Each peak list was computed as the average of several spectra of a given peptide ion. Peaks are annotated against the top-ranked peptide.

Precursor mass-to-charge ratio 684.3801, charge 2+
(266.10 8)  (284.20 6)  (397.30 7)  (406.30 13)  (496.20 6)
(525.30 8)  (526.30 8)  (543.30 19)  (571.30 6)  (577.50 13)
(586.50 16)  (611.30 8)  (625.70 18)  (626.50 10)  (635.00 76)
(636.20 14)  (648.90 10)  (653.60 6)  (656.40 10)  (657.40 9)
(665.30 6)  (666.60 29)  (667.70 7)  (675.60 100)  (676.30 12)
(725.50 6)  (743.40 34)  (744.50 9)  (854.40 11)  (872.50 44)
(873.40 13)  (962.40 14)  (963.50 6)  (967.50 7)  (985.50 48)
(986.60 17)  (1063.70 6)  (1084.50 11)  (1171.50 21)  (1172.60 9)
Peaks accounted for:
ion	m/z
y4	406.30
y5	543.30
y6	656.40
y7	743.40
y8	872.50
y9	985.50
y10	1084.50
y11	1171.50
y11^2+	586.50
y12^2+	635.00
b3	284.20
b5	496.20
b9	962.40
b10	1063.70
b12^2+	611.30
y5-H2O	525.30
y5-NH3	526.30
y7-H2O	725.50
y8-H2O	854.40
y9-H2O	967.50
y11-H2O^2+	577.50
b3-H2O	266.10
parent-H2O^2+	675.60
parent-NH3^2+	676.30
y7 isotope	744.50
y8 isotope	873.40
b9 isotope	963.50
y9 isotope	986.60
y11 isotope	1172.60
Assignment: VPSVLESIHTTGK
Confidence in the match: near certain
Other candidates: none close
Formula: C60H102N16O20 | Theoretical neutral mass: 1366.7456 Da | Organism: Schizosaccharomyces pombe

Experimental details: Sample from Schizosaccharomyces pombe. Fragmentation | CID. The fragment scans are low resolution (about ±0.5 m/z).